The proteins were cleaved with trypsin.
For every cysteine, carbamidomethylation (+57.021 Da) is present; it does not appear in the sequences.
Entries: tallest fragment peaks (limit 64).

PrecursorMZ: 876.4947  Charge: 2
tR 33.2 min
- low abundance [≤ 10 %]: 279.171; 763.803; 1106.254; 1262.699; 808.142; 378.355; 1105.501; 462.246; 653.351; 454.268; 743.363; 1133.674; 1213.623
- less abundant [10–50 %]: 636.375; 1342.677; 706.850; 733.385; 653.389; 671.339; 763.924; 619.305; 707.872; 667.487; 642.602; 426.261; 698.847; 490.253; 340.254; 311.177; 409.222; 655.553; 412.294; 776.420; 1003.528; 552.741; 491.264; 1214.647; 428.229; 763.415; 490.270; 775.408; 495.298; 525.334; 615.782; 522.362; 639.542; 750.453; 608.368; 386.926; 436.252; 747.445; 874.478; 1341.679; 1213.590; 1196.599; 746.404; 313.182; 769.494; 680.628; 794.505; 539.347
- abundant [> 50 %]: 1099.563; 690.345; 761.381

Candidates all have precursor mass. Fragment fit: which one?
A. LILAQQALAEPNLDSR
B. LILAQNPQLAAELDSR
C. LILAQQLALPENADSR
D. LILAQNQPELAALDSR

The answer is B. Matches (b and y ions) = 9 for A, 17 for B, 7 for C and 12 for D.

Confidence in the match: 90%
Peak annotations: 490.27 is y(4) | 619.31 is y(5) | 690.35 is y(6) | 761.38 is y(7) | 874.48 is y(8) | 1099.56 is y(10) | 1213.62 is y(11) | 1341.68 is y(12) | 671.34 is y(12)++ | 706.85 is y(13)++ | 763.42 is y(14)++ | 340.25 is b(3) | 539.35 is b(5) | 653.39 is b(6) | 750.45 is b(7) | 1133.67 is b(11) | 1262.70 is b(12) | 743.36 is y(7)-H2O | 1196.60 is y(11)-NH3 | 636.38 is b(6)-NH3